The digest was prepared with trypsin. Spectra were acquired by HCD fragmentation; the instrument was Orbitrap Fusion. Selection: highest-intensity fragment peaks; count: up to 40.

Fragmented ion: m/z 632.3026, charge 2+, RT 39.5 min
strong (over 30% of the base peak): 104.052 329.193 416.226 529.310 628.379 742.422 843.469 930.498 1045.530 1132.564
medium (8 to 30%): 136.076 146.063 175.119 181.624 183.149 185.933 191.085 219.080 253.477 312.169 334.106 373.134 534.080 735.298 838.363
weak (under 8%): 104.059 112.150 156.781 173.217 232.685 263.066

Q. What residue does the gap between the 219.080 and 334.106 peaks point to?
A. Difference 115.026, in line with aspartate (D) (residue mass 115.027).

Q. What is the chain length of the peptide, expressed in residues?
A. Peptide length = 12 residues.

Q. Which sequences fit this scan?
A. MSDSTNVLSPGR [very strong, 99%]

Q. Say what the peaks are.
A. imm(M) 104.052 | y1 175.119 | a2 191.085 | b2 219.080 | y3-NH3 312.169 | y3 329.193 | b3 334.106 | y4 416.226 | y5 529.310 | y6 628.379 | b7 735.298 | y7 742.422 | y8 843.469 | y9 930.498 | y10 1045.530 | y11 1132.564

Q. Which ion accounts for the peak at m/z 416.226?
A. m/z 416.226 = y4; the last 4 residues (SPGR), charge 1+.

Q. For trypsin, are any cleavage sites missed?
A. Missed cleavages: none.

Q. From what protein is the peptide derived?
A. Ribonuclease J (RNJ, Q84W56), residues 297 to 308 (shared; other genes: 1).

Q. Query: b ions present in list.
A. b2, b3 and b7.